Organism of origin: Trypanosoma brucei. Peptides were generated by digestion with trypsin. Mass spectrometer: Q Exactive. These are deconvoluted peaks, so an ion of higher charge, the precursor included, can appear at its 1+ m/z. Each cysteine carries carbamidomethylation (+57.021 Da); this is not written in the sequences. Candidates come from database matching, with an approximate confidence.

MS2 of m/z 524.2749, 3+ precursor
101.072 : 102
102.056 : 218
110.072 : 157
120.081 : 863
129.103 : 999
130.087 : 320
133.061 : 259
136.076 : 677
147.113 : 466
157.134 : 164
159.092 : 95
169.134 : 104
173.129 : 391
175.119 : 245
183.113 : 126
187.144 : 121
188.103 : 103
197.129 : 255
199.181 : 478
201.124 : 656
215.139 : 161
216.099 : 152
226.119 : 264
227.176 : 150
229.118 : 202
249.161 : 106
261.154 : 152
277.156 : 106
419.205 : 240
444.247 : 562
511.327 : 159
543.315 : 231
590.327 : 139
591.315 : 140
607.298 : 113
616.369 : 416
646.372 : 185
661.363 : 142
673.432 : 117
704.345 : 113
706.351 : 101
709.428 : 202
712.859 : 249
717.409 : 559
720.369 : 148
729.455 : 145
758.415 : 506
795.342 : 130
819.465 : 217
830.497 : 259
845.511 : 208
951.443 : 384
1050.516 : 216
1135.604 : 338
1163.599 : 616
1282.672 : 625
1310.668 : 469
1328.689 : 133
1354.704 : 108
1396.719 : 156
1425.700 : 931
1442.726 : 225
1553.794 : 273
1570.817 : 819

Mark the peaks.
* 120.08 = imm(F)
* 129.10 = y_1-H2O
* 130.09 = y_1-NH3
* 147.11 = y_1
* 261.15 = y_2
* 419.21 = b_3
* 704.35 = b_11-NH3²⁺
* 712.86 = b_11²⁺
* 795.34 = b_6
* 951.44 = b_7
* 1050.52 = b_8
* 1135.60 = a_9
* 1163.60 = b_9
* 1282.67 = a_10
* 1310.67 = b_10
* 1570.82 = parent

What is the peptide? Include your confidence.
RFDFNDRVLFNK (prob. 99%)

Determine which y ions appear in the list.
y1 and y2.

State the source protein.
Sodium stibogluconate resistance protein (Tb07.27E10.660, Q57ZF5), residues 409 to 420.

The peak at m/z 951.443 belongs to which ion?
The signal at m/z 951.443 corresponds to b_7, namely the first 7 residues (RFDFNDR), charge 1+.

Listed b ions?
b3, b6, b7, b8, b9, b10 and b11.